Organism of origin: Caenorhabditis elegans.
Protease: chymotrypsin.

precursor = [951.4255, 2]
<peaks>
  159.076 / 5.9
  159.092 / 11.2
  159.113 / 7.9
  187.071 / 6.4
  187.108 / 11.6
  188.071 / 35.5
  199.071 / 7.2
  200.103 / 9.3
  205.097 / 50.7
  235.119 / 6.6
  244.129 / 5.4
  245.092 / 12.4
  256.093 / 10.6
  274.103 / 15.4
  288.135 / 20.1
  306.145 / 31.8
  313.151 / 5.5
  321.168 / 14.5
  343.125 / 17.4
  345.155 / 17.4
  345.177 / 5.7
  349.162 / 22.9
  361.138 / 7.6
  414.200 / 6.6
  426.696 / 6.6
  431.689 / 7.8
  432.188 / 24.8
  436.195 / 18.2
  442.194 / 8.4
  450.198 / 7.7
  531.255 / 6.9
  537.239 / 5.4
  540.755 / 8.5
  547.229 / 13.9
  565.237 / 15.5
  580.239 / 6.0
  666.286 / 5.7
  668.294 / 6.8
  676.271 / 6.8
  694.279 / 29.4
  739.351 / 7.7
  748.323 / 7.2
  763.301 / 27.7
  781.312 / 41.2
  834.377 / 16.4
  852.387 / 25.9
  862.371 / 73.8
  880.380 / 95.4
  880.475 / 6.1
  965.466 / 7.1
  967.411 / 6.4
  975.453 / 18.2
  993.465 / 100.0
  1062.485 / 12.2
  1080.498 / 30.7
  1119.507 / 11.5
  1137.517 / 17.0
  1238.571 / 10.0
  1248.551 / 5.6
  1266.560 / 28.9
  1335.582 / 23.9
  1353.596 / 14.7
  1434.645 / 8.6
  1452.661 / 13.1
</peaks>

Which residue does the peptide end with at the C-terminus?
Tryptophan [W].

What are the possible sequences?
GGPHSEESVISGESVSGTW, 99%

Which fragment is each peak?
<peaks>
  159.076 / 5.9 [int GT]
  159.092 / 11.2 [immonium W]
  159.113 / 7.9 [int SV-CO]
  187.071 / 6.4 [int GE]
  187.108 / 11.6 [int SV]
  188.071 / 35.5 [?]
  199.071 / 7.2 [?]
  200.103 / 9.3 [?]
  205.097 / 50.7 [y1]
  235.119 / 6.6 [int PH]
  244.129 / 5.4 [int VSG]
  245.092 / 12.4 [?]
  256.093 / 10.6 [int SGE-H2O]
  274.103 / 15.4 [int SGE]
  288.135 / 20.1 [y2-H2O]
  306.145 / 31.8 [y2]
  313.151 / 5.5 [?]
  321.168 / 14.5 [a4]
  343.125 / 17.4 [?]
  345.155 / 17.4 [y3-H2O]
  345.177 / 5.7 [int VSGT]
  349.162 / 22.9 [b4]
  361.138 / 7.6 [int SGES]
  414.200 / 6.6 [?]
  426.696 / 6.6 [?]
  431.689 / 7.8 [b9-H2O(2+)]
  432.188 / 24.8 [y4-H2O]
  436.195 / 18.2 [b5]
  442.194 / 8.4 [?]
  450.198 / 7.7 [y4]
  531.255 / 6.9 [y5-H2O]
  537.239 / 5.4 [a6]
  540.755 / 8.5 [b11(2+)]
  547.229 / 13.9 [b6-H2O]
  565.237 / 15.5 [b6]
  580.239 / 6.0 [int PHSEE]
  666.286 / 5.7 [a7]
  668.294 / 6.8 [b14-H2O(2+)]
  676.271 / 6.8 [b7-H2O]
  694.279 / 29.4 [b7]
  739.351 / 7.7 [?]
  748.323 / 7.2 [?]
  763.301 / 27.7 [b8-H2O]
  781.312 / 41.2 [b8]
  834.377 / 16.4 [?]
  852.387 / 25.9 [a9]
  862.371 / 73.8 [b9-H2O]
  880.380 / 95.4 [b9]
  880.475 / 6.1 [?]
  965.466 / 7.1 [a10]
  967.411 / 6.4 [?]
  975.453 / 18.2 [b10-H2O]
  993.465 / 100.0 [b10]
  1062.485 / 12.2 [b11-H2O]
  1080.498 / 30.7 [b11]
  1119.507 / 11.5 [b12-H2O]
  1137.517 / 17.0 [b12]
  1238.571 / 10.0 [a13]
  1248.551 / 5.6 [b13-H2O]
  1266.560 / 28.9 [b13]
  1335.582 / 23.9 [b14-H2O]
  1353.596 / 14.7 [b14]
  1434.645 / 8.6 [b15-H2O]
  1452.661 / 13.1 [b15]
</peaks>

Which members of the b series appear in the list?
b4, b5, b6, b7, b8, b9, b10, b11, b12, b13, b14 and b15.